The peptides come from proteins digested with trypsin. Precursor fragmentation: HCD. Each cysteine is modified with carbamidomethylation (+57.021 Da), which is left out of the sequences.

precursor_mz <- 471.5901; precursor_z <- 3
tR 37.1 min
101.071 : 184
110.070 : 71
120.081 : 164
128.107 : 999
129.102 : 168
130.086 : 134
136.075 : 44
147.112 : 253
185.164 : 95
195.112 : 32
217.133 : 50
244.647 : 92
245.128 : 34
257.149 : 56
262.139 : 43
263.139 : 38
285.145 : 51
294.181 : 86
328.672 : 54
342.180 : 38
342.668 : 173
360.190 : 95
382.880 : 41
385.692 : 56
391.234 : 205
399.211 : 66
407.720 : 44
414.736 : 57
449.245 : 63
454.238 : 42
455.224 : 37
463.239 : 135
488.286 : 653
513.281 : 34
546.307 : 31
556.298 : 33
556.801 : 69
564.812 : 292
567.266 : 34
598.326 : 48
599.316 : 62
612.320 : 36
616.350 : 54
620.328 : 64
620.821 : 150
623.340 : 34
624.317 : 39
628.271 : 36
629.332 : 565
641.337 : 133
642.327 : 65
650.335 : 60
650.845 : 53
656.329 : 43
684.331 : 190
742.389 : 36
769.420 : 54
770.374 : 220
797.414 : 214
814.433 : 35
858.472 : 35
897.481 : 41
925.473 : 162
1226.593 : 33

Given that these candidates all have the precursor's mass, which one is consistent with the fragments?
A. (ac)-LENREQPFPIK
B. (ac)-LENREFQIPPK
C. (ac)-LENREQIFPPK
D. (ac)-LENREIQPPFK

D: (ac)-LENREIQPPFK.

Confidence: 99%
Interpreted peaks: immonium Q at 101.071; immonium F at 120.081; a1 at 128.107; y1-H2O at 129.102; y1-NH3 at 130.086; y1 at 147.112; PP internal at 195.112; PF-CO internal at 217.133; y4(2+) at 244.647; PF internal at 245.128; a2 at 257.149; b2 at 285.145; y2 at 294.181; PPF internal at 342.180; b5(2+) at 342.668; y3 at 391.234; b6(2+) at 399.211; b7-H2O(2+) at 454.238; b7(2+) at 463.239; y4 at 488.286; NREI internal at 513.281; y9-NH3(2+) at 556.298; y9(2+) at 564.812; y5-NH3 at 599.316; y5 at 616.350; y10-H2O(2+) at 620.328; y10-NH3(2+) at 620.821; y10(2+) at 629.332; b5 at 684.331; a6 at 769.420; b6 at 797.414; y7 at 858.472; a7 at 897.481; b7 at 925.473